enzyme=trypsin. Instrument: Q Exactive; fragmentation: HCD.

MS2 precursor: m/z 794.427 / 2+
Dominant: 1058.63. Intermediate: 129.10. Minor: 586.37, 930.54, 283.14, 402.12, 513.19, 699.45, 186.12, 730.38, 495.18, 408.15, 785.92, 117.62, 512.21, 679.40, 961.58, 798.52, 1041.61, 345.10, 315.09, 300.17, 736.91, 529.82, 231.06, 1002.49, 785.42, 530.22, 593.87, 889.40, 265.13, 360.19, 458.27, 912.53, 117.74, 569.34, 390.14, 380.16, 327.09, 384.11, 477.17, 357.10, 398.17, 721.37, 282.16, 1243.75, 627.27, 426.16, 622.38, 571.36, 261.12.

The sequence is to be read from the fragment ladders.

Taking the precursor at m/z 794.427 with its charge of 2+, we get a neutral mass of 1586.839 Da.

Reading from the C-terminal end, the y series starts at water plus a proton (19.018):
y ion 586.37: +567.35 = residues left unassigned
y ion 699.45: +113.08 = L/I
y ion 798.52: +99.07 = V
y ion 961.58: +163.06 = Y
y ion 1058.63: +97.05 = P
y ion 1243.75: +185.12 = possibly G + K
Step from the last y ion to MH+: 344.10 = residues left unassigned

b series | from N-terminus | start H+ (1.007):
b2 231.06: +230.05 = a mass that would fit D + D
b3 345.10: +114.04 = N
b4 402.12: +57.02 = G
b5 530.22: +128.10 = K
b6 627.27: +97.05 = P
b8 889.40: +262.13 = possibly V + Y
b9 1002.49: +113.09 = L/I
Step from the final b ion to the whole peptide (MH+ - H2O): 567.35 = residues left unassigned

That gives [230.05 Da]NGKPYVL[567.35 Da]; these steps do not settle the rest. L = Leu or Ile.

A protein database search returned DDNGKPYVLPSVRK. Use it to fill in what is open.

230.05 Da is DD, whose residues add up to 230.054.
567.35 Da is PSVRK, whose residues add up to 567.349.
Whole peptide: calculated 1586.842 Da, measured 1586.839.

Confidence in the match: 0.99
Peak identities: 129.10 (y1-18), 186.12 (int(GK)), 231.06 (b2), 261.12 (int(PY)), 300.17 (int(NGK)), 327.09 (b3-18), 345.10 (b3), 360.19 (int(PYV)), 384.11 (b4-18), 402.12 (b4), 512.21 (b5-18), 513.19 (b5-17), 529.82 (y9^2+), 530.22 (b5), 569.34 (y5-17), 586.37 (y5), 593.87 (y10^2+), 622.38 (y11^2+), 627.27 (b6), 679.40 (y12^2+), 699.45 (y6), 721.37 (b13^2+), 736.91 (y13^2+), 785.42 (prec-18^2+), 785.92 (prec-17^2+), 798.52 (y7), 889.40 (b8), 961.58 (y8), 1002.49 (b9), 1041.61 (y9-17), 1058.63 (y9), 1243.75 (y11)